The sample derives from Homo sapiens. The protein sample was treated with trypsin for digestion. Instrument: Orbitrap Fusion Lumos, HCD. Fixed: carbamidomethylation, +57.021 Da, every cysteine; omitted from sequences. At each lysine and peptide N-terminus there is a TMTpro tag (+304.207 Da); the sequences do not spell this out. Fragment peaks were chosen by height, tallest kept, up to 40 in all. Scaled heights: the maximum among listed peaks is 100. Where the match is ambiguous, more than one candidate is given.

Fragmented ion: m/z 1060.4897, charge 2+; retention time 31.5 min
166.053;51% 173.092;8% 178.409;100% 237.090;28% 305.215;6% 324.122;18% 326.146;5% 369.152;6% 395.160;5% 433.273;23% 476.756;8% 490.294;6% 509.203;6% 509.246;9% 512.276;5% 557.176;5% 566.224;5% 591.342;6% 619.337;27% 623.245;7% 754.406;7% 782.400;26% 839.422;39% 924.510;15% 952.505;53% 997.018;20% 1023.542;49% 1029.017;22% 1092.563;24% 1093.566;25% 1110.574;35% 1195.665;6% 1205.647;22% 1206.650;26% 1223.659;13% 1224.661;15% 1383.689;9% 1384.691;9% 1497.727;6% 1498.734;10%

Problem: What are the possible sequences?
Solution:
#1 QGEYGLASICNGGGGASAM(ox) [99%]

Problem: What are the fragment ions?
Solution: 166.053 (y1), 173.092 (y2-CH4SO), 237.090 (y2), 305.215 (whole tag), 324.122 (y3), 395.160 (y4), 433.273 (b1), 490.294 (b2), 509.203 (y6), 566.224 (y7), 591.342 (a3), 619.337 (b3), 623.245 (y8), 754.406 (a4), 782.400 (b4), 839.422 (b5), 924.510 (a6), 952.505 (b6), 1023.542 (b7), 1092.563 (b8-H2O), 1093.566 (b8-H2O M+1), 1110.574 (b8), 1195.665 (a9), 1205.647 (b9-H2O), 1206.650 (b9-H2O M+1), 1223.659 (b9), 1224.661 (b9 M+1), 1383.689 (b10), 1384.691 (b10 M+1), 1497.727 (b11), 1498.734 (b11 M+1)